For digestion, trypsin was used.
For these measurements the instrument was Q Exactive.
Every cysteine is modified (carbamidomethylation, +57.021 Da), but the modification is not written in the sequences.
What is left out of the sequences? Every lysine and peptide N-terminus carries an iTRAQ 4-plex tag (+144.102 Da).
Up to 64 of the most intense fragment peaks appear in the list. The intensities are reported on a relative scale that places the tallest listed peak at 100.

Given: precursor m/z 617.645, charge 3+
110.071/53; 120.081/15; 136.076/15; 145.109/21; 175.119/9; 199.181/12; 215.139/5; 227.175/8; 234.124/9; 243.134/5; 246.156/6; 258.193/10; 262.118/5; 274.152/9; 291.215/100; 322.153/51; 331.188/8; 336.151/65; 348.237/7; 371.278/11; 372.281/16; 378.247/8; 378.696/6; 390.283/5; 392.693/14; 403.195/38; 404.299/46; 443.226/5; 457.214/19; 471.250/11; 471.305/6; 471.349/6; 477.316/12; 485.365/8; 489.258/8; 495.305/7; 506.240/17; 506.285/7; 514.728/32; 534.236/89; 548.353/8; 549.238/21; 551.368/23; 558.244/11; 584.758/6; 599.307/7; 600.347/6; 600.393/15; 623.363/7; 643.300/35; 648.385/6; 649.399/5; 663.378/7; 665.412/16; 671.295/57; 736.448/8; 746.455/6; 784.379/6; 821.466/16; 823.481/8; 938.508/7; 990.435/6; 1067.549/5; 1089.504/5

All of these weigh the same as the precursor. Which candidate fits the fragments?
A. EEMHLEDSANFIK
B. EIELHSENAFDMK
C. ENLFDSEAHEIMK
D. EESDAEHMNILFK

EEMHLEDSANFIK (A).

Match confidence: high
Ion assignments:
- y1, 291.22
- b3, 534.24
- b4^2+, 336.15
- b4, 671.30
- immonium H, 110.07
- y2, 404.30
- b2, 403.20
- a4, 643.30
- b7^2+, 514.73
- y3, 551.37
- b8-H2O^2+, 549.24
- whole tag, 145.11
- b6^2+, 457.21
- a3, 506.24
- y4, 665.41
- immonium F, 120.08
- b5^2+, 392.69
- b8^2+, 558.24
- b1, 274.15
- internal NF-CO, 234.12
- y6, 823.48
- y5, 736.45
- y7, 938.51
- b5, 784.38
- y4-NH3, 648.39
- b9-H2O^2+, 584.76
- a1, 246.16
- y8, 1067.55
- internal LE, 243.13
- internal NF, 262.12
- internal LE-CO, 215.14